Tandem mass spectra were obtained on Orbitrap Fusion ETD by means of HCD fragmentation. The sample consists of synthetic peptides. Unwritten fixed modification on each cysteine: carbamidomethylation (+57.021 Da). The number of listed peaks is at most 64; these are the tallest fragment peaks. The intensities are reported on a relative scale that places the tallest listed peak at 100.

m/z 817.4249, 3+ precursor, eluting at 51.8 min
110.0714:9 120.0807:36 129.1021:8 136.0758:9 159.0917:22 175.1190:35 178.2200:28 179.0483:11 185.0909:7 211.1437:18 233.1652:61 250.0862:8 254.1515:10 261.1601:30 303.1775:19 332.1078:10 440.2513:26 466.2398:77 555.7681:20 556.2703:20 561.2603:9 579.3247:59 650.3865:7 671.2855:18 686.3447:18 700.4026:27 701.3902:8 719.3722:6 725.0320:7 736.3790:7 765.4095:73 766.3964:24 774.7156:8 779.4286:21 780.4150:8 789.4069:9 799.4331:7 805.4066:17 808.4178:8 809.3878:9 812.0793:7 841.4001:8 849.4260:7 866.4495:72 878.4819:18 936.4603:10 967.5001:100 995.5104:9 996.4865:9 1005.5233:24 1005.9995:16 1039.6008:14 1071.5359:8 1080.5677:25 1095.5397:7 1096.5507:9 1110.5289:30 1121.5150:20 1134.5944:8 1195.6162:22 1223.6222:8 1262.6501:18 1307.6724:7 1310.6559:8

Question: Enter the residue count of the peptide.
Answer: 20 residues in total.

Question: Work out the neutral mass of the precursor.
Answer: It comes to 2449.253 Da, via (m/z − 1.00728) × 3.

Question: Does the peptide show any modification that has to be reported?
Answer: None to report.

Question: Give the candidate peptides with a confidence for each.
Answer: FPIKDVPLETDDLTTWLYQR
Estimated probability: 98%

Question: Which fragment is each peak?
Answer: 967.5001 [y7], 466.2398 [y3], 765.4095 [y5], 866.4495 [y6], 579.3247 [y4], 120.0807 [immonium F], 175.1190 [y1], 700.4026 [b6], 440.2513 [internal-KDVP], 1080.5677 [y8], 1195.6162 [y9], 159.0917 [immonium W], 303.1775 [y2], 671.2855 [internal-PLETDD], 211.1437 [internal-PI], 332.1078 [internal-TDD], 936.4603 [b16^2+], 136.0758 [immonium Y], 1310.6559 [y10], 849.4260 [y6-NH3], 650.3865 [internal-PIKDVP]

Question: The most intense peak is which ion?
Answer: Assignment for m/z 967.5001: y7, i.e. the last 7 residues (TTWLYQR), charge 1+.

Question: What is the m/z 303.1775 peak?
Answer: m/z 303.1775 corresponds to y2, i.e. the last 2 residues (QR), charge 1+.

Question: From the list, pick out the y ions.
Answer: y1, y2, y3, y4, y5, y6, y7, y8, y9 and y10.

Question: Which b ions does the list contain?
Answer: b6 and b16.